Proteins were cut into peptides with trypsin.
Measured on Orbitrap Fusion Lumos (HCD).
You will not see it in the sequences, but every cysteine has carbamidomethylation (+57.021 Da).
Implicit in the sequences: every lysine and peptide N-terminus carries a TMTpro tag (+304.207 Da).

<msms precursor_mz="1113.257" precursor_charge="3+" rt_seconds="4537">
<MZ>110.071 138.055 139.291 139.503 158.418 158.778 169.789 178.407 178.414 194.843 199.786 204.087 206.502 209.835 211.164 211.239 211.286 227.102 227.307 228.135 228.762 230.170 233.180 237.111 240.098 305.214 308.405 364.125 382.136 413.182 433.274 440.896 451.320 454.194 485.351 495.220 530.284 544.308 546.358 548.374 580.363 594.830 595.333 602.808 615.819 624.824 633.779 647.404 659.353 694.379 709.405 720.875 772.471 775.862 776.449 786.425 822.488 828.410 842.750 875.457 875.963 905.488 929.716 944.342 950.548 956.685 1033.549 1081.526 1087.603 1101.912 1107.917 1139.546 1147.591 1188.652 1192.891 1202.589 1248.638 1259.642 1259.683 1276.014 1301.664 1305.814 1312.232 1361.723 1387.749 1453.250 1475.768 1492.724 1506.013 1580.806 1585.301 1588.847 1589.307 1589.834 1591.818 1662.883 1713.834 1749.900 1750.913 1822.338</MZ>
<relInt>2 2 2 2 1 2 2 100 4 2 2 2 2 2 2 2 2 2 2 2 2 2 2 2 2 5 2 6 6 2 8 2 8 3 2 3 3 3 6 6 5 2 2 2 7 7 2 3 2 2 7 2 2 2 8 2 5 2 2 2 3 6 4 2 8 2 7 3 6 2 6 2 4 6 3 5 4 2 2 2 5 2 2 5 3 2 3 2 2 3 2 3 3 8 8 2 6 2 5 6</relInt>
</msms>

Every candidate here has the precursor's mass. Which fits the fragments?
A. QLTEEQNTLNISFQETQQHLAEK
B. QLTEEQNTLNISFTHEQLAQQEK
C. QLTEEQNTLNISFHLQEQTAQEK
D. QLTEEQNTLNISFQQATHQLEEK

Option D. Counting the matched b and y ions gives 19 for A, 17 for B, 17 for C and 27 for D.

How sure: very strong
Annotation: b1 at 433.27, y1 at 451.32, b4 at 776.45, y5 at 950.55, y3 at 709.41, b6 at 1033.55, y6 at 1087.60, b5 at 905.49, y7 at 1188.65, b2 at 546.36, whole tag at 305.21, y2 at 580.36, y4 at 822.49, b9 at 1361.72, y12 M+1 at 1750.91, b7 at 1147.59, b8 at 1248.64, b3 at 647.40, y6^2+ at 544.31, y12^2+ M+1 at 875.96, b11 at 1588.85, b10 at 1475.77, y9 at 1387.75, y12^2+ at 875.46, y12 at 1749.90, immonium H at 110.07, y22^2+ at 1453.25, y7^2+ M+1 at 595.33, y11 at 1662.88, y7^2+ at 594.83, y9^2+ at 694.38, y8 at 1259.68